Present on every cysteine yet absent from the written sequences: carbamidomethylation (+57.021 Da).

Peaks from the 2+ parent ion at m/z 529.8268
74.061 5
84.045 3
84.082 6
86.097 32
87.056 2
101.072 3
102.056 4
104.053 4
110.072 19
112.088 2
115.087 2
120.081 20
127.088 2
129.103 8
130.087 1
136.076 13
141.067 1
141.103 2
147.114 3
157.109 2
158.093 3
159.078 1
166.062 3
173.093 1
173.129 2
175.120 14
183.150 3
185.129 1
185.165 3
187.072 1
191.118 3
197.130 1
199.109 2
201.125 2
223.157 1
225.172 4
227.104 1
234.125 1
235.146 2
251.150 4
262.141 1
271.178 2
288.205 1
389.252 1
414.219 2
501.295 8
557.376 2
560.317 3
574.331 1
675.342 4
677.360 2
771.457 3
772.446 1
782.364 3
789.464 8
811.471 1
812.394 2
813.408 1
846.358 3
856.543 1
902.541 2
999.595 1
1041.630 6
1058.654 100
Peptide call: RIPGVTFIR, 0.95
Theoretical neutral mass: 1057.6396 Da
Precursor mass error: -0.6 ppm
Share of listed intensity explained: 56%
Cleavages seen: 4 of 8
Neutral mass: 1057.639 Da
Order taken from the database: P3-F7
Ions assigned:
74.061	imm(T)
86.097	imm(L/I)
112.088	imm(R-17)
120.081	imm(F)
157.109	y1-18
158.093	y1-17
175.120	y1
271.178	y2-17
288.205	y2
771.457	b7
772.446	y7-17
789.464	y7
902.541	y8
1058.654	precursor

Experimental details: Sampled organism(s): Enterobacter cloacae. Sample conditions: strain: ATCC 23355; material: cell lysate; extract: streptavidin enrichment of click-labelled proteins. The enzyme used for digestion was trypsin. What were the spectra measured on? Q Exactive Plus. These are deconvoluted peaks, so an ion of higher charge, the precursor included, can appear at its 1+ m/z.